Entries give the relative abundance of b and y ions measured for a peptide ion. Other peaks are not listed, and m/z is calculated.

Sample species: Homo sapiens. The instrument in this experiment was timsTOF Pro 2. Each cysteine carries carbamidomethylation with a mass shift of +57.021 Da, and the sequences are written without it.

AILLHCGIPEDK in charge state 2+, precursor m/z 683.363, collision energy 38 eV
298.213 (64) = b3, 411.297 (99) = b4, 488.235 (59) = y4, 548.355 (74) = b5, 601.319 (38) = y5,
658.341 (100) = y6, 708.386 (59) = b6, 765.408 (67) = b7, 818.371 (80) = y7, 878.492 (64) = b8,
955.430 (24) = y8, 1068.514 (29) = y9, 1181.598 (51) = y10

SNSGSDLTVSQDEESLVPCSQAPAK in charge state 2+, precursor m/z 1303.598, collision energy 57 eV
315.203 (62) = y3, 601.330 (56) = y6, 661.279 (43) = b7, 858.414 (100) = y8, 861.395 (98) = b9,
1070.566 (55) = y10, 1286.641 (25) = y12

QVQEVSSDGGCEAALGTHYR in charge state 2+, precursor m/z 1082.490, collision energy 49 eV
584.304 (100) = b5, 633.310 (52) = y5, 746.394 (53) = y6, 817.432 (58) = y7, 987.438 (18) = b10,
1017.511 (9) = y9, 1234.563 (26) = y11, 1291.585 (12) = y12, 1531.669 (36) = b15, 1580.676 (48) = y15

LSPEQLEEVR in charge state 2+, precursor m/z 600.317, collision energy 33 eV
274.187 (63) = y2, 403.230 (83) = y3, 532.273 (99) = y4, 645.357 (51) = y5, 773.415 (93) = y6,
902.458 (100) = y7, 999.511 (48) = y8

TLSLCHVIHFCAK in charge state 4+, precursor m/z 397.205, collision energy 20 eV
215.139 (93) = b2, 525.249 (100) = y4, 586.279 (87) = y9^2, 662.308 (58) = y5, 686.337 (79) = y11^2,
775.392 (65) = y6

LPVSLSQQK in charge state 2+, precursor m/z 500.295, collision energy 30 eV
397.245 (43) = b4, 403.230 (65) = y3, 490.262 (32) = y4, 603.346 (58) = y5, 690.378 (100) = y6,
789.446 (76) = y7, 886.499 (23) = y8